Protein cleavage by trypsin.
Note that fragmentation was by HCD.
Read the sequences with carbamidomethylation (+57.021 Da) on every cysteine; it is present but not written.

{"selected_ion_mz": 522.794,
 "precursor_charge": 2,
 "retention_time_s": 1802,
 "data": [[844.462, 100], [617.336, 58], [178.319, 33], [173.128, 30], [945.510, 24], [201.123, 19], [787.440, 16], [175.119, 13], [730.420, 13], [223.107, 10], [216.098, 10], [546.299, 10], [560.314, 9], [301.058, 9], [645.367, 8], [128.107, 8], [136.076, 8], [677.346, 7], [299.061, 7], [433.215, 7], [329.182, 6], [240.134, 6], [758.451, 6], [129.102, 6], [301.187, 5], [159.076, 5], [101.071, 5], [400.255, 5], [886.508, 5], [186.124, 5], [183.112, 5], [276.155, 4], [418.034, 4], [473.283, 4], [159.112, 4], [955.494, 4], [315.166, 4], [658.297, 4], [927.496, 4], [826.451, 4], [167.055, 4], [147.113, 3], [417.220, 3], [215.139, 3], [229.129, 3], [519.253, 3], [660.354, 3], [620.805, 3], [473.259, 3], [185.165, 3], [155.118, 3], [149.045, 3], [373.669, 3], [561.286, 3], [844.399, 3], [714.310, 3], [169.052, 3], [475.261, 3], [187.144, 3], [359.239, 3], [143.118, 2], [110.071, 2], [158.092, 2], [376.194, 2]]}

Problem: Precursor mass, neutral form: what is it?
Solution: The calculation (m/z − 1.00728) × 2 returns 1043.573 Da.

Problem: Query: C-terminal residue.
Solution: R, that is, arginine.

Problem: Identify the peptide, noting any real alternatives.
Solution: VTGGLGSNLAR (confidence 99%)

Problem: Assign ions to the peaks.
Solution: 158.092 = y1-NH3, 159.076 = int(TG), 173.128 = a2, 175.119 = y1, 183.112 = b2-H2O, 201.123 = b2, 216.098 = int(TGG), 229.129 = y2-NH3, 240.134 = b3-H2O, 315.166 = b4, 329.182 = int(TGGL), 359.239 = y3, 473.259 = y10++, 473.283 = y4, 560.314 = y5, 617.336 = y6, 730.420 = y7, 787.440 = y8, 826.451 = y9-H2O, 844.462 = y9, 927.496 = y10-H2O, 945.510 = y10

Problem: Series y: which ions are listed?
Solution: y1, y3, y4, y5, y6, y7, y8, y9 and y10.

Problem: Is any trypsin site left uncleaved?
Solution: No, none.

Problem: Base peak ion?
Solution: m/z 844.462 corresponds to y9, i.e. the last 9 residues (GGLGSNLAR), charge 1+.